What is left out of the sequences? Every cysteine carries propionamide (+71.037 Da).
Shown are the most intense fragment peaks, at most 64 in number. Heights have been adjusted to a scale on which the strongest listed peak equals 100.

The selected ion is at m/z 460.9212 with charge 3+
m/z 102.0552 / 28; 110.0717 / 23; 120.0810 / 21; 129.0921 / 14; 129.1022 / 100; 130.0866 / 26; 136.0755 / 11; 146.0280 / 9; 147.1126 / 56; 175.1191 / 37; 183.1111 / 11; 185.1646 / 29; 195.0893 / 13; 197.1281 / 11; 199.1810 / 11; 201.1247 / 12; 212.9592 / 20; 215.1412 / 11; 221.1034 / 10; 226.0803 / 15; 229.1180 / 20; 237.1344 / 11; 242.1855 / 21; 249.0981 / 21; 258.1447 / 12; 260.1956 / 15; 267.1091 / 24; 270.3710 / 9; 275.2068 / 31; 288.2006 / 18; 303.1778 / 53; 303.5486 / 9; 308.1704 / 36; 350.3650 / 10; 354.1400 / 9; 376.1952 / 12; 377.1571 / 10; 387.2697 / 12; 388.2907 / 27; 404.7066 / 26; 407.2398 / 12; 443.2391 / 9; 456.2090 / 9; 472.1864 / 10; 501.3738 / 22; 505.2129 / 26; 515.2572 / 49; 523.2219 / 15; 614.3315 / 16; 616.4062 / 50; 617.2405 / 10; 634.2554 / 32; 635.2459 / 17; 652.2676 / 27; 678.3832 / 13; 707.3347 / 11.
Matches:
1. EHQQELDIIKK (0.99)
Error: +0.6 ppm
Matched intensity: 45%
Cleavages seen: 8 of 10
Source protein: Golgin A4 (GOLGA4, A0A3Q1N365)
Observed mass: 1379.742 Da
Residues whose order the peaks leave open: E1-H2
Marked peaks:
  102.0552 a1
  110.0717 immonium H
  129.1022 y1-H2O
  130.0866 y1-NH3
  147.1126 y1
  249.0981 b2-H2O
  267.1091 b2
  275.2068 y2
  377.1571 b3-H2O
  388.2907 y3
  501.3738 y4
  505.2129 b4-H2O
  523.2219 b4
  616.4062 y5
  634.2554 b5-H2O
  635.2459 b5-NH3
  652.2676 b5

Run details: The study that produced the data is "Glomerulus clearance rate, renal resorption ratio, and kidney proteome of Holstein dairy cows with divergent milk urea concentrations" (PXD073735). organism=Bos taurus. The sample: strain: German Holstein; material: kidney cortex and medulla; medium: total mixed ration, 15% crude protein. The peptides come from proteins digested with trypsin. Source instrument: Q Exactive HF.